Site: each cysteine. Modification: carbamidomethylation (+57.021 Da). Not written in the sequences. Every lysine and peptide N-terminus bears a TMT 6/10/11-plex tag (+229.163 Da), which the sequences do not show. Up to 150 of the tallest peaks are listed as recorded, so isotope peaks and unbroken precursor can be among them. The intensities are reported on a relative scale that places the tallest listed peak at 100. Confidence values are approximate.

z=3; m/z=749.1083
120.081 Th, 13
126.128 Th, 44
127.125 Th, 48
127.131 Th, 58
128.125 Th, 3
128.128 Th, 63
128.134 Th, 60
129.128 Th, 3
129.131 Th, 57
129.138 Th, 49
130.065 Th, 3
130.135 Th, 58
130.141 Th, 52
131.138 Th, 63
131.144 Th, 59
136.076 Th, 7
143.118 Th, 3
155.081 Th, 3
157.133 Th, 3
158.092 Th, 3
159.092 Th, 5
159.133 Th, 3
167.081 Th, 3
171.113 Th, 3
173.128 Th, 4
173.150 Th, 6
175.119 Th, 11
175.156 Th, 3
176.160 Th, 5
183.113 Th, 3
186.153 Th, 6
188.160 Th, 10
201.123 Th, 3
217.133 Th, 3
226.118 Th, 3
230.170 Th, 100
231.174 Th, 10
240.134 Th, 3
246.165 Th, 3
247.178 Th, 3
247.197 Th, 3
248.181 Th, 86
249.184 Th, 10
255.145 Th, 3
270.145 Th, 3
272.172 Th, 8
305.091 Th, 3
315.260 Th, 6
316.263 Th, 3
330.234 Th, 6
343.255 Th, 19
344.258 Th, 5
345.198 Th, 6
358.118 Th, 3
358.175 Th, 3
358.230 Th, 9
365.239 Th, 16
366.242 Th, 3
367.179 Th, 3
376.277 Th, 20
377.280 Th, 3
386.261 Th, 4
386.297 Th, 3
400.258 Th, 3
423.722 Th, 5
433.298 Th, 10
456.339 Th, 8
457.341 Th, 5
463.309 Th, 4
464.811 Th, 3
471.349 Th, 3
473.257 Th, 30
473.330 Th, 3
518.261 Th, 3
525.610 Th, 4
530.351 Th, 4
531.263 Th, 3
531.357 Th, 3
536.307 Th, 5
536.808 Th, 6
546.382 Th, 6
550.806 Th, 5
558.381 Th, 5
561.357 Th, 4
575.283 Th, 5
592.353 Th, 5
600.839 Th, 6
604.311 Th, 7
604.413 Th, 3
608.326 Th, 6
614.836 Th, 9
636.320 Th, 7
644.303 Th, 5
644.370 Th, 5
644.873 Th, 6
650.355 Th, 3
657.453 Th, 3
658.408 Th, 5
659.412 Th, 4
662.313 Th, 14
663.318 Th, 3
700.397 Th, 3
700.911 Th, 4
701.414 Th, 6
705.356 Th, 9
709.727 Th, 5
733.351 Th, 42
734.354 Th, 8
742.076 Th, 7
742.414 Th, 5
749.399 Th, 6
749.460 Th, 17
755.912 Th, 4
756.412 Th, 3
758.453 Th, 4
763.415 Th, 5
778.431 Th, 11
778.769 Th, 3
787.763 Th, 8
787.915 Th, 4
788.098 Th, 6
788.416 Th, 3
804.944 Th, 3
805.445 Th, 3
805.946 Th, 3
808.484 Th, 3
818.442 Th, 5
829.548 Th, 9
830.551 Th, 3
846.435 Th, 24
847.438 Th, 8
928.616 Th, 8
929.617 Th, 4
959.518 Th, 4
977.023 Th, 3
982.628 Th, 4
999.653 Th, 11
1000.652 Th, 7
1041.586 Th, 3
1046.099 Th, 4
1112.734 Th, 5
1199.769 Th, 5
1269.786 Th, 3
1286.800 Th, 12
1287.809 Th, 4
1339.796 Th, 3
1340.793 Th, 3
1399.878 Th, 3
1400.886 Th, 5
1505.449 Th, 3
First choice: QCGSALISSLAVSLKPR
Estimated probability: 0.99
Modifications: only the fixed ones | Elemental formula: C92[13C]8H175N25[15N]2O28S | Monoisotopic mass: 2244.3030 Da | Precursor error: +0.0 ppm | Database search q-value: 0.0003 | Protein: CWF19-like protein 1 (Cwf19l1, A6JHE9) | Protein positions: 175-191 | Neutral mass: 2244.303 Da | Order taken from the database: S13-K15
Peaks accounted for: 175.12 [y(1)]; 272.17 [y(2)]; 829.55 [y(5)]; 928.62 [y(6)]; 464.81 [y(6)++]; 999.65 [y(7)]; 1112.73 [y(8)]; 1199.77 [y(9)]; 1286.80 [y(10)]; 1399.88 [y(11)]; 358.23 [b(1)]; 518.26 [b(2)]; 575.28 [b(3)]; 662.31 [b(4)]; 733.35 [b(5)]; 846.44 [b(6)]; 959.52 [b(7)]; 158.09 [y(1)-NH3]; 255.15 [y(2)-NH3]; 982.63 [y(7)-NH3]; 644.30 [b(4)-H2O]; 330.23 [a(1)]; 705.36 [a(5)]; 818.44 [a(6)]; 305.09 [int. CGS]; 558.38 [int. SLK]; 657.45 [int. VSLK]; 230.17 [cleaved tag]; 126.13 [reporter]; 127.13 [reporter]; 127.13 [reporter]; 128.13 [reporter]; 128.13 [reporter]; 128.13 [reporter]; 129.13 [reporter]; 129.13 [reporter]; 129.14 [reporter]; 130.14 [reporter]; 130.14 [reporter]; 131.14 [reporter]; 131.14 [reporter]; 231.17 [cleaved tag isotope]; 663.32 [b(4) isotope]; 734.35 [b(5) isotope]; 830.55 [y(5) isotope]; 847.44 [b(6) isotope]; 929.62 [y(6) isotope]; 1000.65 [y(7) isotope]; 1287.81 [y(10) isotope]; 1400.89 [y(11) isotope]

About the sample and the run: The sample was sourced from Rattus norvegicus. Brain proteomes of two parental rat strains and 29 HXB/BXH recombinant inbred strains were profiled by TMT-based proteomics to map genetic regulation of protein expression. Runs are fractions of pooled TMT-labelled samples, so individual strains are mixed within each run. Sample details: material: whole brain. Protease used: trypsin. For these measurements the instrument was Orbitrap Fusion and fragmentation was done by HCD.